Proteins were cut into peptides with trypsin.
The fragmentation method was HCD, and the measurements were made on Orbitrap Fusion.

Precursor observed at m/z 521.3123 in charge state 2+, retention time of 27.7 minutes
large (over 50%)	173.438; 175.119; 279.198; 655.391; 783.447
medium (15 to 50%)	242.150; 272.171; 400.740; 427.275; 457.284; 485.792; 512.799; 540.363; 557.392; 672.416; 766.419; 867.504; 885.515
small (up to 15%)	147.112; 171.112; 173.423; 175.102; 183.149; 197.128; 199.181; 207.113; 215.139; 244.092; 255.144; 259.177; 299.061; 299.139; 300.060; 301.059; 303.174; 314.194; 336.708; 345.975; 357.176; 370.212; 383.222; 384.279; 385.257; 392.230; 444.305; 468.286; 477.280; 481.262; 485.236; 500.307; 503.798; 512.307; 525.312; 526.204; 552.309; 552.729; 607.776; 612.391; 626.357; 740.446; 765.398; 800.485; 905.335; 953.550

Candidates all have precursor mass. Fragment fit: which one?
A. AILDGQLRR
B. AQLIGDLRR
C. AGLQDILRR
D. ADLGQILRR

Select C (AGLQDILRR). In terms of matched b and y ions, the counts are 4 for A, 4 for B, 13 for C and 8 for D.

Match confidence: almost certain, 99%
Fragment annotation: 175.119: y1, 279.198: y4 2+, 655.391: y5-NH3, 783.447: y6-NH3, 242.150: b3, 867.504: b8, 485.792: y8 2+, 557.392: y4, 512.799: p-NH3 2+, 427.275: y3-NH3, 540.363: y4-NH3, 457.284: y7 2+, 400.740: y6 2+, 672.416: y5, 485.236: b5, 244.092: internal QD, 357.176: internal LQD, 336.708: y5 2+, 444.305: y3, 171.112: internal GL, 314.194: y2-NH3, 953.550: y8-NH3, 392.230: y6-NH3 2+, 512.307: p-H2O 2+, 370.212: b4, 477.280: y8-NH3 2+